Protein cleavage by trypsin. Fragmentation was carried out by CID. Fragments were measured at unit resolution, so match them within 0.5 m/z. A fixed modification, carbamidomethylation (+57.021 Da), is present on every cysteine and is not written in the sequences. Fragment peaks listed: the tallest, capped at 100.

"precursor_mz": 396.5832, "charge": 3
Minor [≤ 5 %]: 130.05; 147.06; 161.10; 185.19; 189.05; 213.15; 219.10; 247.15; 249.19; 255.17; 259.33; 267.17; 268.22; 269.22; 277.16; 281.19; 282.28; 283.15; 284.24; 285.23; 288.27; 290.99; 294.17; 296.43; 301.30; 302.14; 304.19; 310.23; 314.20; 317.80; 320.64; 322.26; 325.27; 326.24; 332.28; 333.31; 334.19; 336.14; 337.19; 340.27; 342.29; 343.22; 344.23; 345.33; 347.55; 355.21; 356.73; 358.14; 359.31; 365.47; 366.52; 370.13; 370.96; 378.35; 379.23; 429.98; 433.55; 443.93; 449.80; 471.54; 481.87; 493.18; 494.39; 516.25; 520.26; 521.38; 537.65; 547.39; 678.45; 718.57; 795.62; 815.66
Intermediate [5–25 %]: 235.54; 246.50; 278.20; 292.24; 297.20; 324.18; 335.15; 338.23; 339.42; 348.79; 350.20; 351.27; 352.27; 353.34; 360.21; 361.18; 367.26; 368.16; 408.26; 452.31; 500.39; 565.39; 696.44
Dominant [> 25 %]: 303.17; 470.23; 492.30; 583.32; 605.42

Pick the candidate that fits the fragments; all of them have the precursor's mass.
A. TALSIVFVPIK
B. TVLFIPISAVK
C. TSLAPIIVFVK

Option: C; peptide: TSLAPIIVFVK.

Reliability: confident
Peak annotations:
- 147.06: y1
- 189.05: b2
- 302.14: b3
- 303.17: y5^2+
- 348.79: b7^2+
- 355.21: b4-18
- 360.21: y6^2+
- 408.26: y7^2+
- 470.23: b5
- 492.30: y4
- 493.18: y4 isotope
- 583.32: b6
- 605.42: y5
- 696.44: b7
- 718.57: y6